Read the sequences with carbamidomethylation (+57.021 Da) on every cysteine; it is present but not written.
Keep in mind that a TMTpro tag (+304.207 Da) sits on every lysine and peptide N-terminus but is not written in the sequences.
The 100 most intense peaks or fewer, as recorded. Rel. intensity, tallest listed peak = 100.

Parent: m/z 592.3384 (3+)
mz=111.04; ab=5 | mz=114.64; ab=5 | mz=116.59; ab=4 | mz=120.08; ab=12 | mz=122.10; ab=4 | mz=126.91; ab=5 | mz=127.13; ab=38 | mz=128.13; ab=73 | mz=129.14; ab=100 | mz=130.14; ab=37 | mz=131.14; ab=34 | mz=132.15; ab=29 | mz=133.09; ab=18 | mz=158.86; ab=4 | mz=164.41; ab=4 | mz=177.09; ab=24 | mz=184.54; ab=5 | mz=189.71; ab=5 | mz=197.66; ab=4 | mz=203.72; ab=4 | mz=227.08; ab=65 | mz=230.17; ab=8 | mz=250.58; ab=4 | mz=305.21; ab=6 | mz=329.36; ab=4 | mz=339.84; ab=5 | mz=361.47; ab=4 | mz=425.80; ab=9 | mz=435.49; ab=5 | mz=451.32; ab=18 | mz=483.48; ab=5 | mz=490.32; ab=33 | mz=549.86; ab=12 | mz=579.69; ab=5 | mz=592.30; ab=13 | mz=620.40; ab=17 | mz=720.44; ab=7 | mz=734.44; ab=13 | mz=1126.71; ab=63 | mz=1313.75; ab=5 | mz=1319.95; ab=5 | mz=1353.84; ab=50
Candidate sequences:
1. LKEFLNNMSA (confidence 99%)
Elemental formula: C67[13C]14H133N15[15N]4O22S
Calculated mass: 1773.9944 Da
Error: -0.6 ppm
Backbone bonds with an ion: 7 of 9
Protein match: Lysophospholipase D GDPD1 (Gdpd1, Q0VGK4)
Fragment annotation: 177.09: y2+, 425.80: b2++, 490.32: b3++, 1126.71: b4+, 620.40: b5++, 1353.84: b6+, 734.44: b7++, 120.08: imm(F), 305.21: cleaved tag, 127.13: reporter ion, 128.13: reporter ion, 129.14: reporter ion, 130.14: reporter ion, 131.14: reporter ion, 132.15: reporter ion

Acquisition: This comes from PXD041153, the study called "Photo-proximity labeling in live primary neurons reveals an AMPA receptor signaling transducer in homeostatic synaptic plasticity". The sample analysed here came from Rattus norvegicus. Antibody-directed photo-proximity biotinylation in live neurons, streptavidin enrichment, digestion, TMT labelling and fractionation; nanoLC C18 120 min gradient on Orbitrap Exploris 480 with FAIMS (-50/-57/-64 V), positive DDA, HCD. The sample: material: primary neurons. The proteins had been digested by trypsin. Acquisition instrument: Orbitrap Exploris 480. The peak lists were processed by MaxQuant, which moves fragments of known charge to their 1+ m/z.